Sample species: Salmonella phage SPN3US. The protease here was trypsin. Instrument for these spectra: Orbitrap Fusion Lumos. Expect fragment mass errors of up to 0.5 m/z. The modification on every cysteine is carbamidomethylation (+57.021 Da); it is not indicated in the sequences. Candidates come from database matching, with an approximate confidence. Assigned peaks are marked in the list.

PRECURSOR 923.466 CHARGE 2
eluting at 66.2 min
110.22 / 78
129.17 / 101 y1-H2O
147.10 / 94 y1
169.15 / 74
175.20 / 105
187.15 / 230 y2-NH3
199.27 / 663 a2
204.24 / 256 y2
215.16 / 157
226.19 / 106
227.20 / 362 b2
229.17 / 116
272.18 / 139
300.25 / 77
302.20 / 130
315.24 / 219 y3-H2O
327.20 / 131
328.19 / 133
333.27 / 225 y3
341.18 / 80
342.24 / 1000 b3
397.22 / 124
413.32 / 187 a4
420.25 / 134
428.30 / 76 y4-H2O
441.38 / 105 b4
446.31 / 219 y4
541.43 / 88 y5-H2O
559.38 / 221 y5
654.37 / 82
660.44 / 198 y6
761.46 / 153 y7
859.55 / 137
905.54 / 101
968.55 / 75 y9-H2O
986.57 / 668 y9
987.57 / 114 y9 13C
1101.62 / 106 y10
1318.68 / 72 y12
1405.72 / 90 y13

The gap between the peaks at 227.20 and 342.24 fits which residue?
Gap 115.04: aspartate (D), residue mass 115.03.

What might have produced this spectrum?
- IIDVSGCDPQTTLLEGK - 0.99